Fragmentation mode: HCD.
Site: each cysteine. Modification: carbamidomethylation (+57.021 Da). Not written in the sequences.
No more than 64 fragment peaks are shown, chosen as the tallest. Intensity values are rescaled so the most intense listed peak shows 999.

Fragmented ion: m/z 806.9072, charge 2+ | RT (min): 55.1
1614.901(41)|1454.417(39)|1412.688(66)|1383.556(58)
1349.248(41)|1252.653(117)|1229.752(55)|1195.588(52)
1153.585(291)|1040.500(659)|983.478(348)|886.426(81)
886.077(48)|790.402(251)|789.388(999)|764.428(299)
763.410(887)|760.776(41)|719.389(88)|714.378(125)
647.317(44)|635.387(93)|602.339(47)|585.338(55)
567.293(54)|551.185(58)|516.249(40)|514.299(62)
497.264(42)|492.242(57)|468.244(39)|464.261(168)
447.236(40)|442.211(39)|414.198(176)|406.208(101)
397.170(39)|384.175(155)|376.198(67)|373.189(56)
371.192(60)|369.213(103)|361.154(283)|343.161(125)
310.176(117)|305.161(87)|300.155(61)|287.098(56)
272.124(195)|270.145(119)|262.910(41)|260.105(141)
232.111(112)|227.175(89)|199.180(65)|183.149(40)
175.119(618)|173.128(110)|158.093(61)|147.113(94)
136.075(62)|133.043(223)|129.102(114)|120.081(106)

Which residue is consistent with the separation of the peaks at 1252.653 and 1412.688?
The separation is 160.035, consistent with cysteine (C) with carbamidomethylation at residue mass 160.031.

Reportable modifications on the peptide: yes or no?
None.

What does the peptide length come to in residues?
A total of 15 residues.

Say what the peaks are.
{"y1": 175.119, "y4": 514.299, "y5": 585.338, "y6": 714.378, "y8": 886.426, "y9": 983.478, "y9++": 492.242, "y10": 1040.500, "y11": 1153.585, "y12": 1252.653, "y13": 1412.688, "b3": 361.154, "y1-NH3": 158.093, "b4-H2O": 442.211, "a2": 173.128, "LCV internal": 373.189, "imm(C(cam))": 133.043}

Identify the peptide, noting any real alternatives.
SLCVLGPGDEAPLER
Probability correct: 99%
Not ruled out: none found

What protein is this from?
Dysferlin (DYSF, O75923), residues 340 to 354.

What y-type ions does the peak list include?
y1, y4, y5, y6, y8, y9, y10, y11, y12 and y13.